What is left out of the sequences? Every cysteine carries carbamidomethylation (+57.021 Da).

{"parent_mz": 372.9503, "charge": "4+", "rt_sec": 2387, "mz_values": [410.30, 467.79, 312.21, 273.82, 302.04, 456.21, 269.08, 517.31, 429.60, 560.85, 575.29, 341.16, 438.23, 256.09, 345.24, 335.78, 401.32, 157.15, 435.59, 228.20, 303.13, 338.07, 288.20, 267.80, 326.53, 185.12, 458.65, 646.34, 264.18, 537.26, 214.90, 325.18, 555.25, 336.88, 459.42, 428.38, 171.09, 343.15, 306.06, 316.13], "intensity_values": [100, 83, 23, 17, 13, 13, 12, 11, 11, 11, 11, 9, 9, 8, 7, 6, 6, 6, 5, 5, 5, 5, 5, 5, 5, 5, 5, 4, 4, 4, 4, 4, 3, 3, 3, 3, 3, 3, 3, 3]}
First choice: AIALSVDPVDSHHK
ID confidence: 99%
Alternative assignments: none
Mods: none
Formula: C65H105N19O21
Measured neutral mass: 1487.772 Da
Order not fixed by the main ion series: A1-I2, P8-K14
Peaks accounted for: 410.30 -> y7(2+); 467.79 -> y8(2+); 312.21 -> y5(2+) or y8(3+); 273.82 -> y7(3+); 456.21 -> b5; 517.31 -> y9(2+); 560.85 -> y10(2+); 341.16 -> a4; 438.23 -> b5-H2O; 256.09 -> b3; 335.78 -> b7(2+); 157.15 -> a2; 228.20 -> a3; 185.12 -> b2; 555.25 -> b6

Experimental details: The digesting enzyme was trypsin. Fragment masses are of low resolution, good to about 0.5 m/z.